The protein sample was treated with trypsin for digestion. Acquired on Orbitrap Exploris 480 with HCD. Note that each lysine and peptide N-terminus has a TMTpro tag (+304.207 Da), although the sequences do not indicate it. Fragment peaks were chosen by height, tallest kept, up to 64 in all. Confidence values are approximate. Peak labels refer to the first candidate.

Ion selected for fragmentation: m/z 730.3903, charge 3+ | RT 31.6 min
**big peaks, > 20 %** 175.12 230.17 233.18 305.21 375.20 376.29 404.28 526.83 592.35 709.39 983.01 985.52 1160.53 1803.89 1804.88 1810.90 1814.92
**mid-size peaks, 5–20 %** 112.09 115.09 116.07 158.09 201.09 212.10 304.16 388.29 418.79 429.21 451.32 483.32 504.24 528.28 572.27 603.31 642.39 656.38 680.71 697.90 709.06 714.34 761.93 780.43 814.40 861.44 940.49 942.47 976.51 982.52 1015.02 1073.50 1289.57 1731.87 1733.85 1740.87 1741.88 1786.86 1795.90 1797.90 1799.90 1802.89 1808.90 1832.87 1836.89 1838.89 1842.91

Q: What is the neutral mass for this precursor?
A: First m/z − 1.00728, then × 3: 2188.149 Da.

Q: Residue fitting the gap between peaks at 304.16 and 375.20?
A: Spacing 71.04 -> alanine (A), residue mass 71.04.

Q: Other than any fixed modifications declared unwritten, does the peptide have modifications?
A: Yes. To report: oxidation on M7.

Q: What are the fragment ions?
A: 175.12 y1, 304.16 y2, 375.20 y3, 504.24 y4, 603.31 y5, 404.28 b1, 418.79 b2++, 483.32 b3++, 526.83 b4++, 592.35 b5++, 656.38 b6++, 158.09 y1-NH3, 714.34 y6-NH3, 814.40 y7-CH4SO, 1073.50 y9-CH4SO, 1160.53 y10-CH4SO, 1289.57 y11-CH4SO, 376.29 a1, 709.06 prec-CH4SO+++, 780.43 int(KESM), 112.09 immonium R-NH3, 305.21 cleaved tag, 709.39 prec-CH4SO+++ 13C

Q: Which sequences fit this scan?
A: VKESMQM[+15.9949]QVEAER (almost certain)

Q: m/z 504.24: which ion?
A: At m/z 504.24 the ion is y4, which denotes the last 4 residues (EAER), charge 1+.

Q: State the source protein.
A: Stomatin-like protein 2, mitochondrial (STOML2, Q9UJZ1), residues 186 to 198.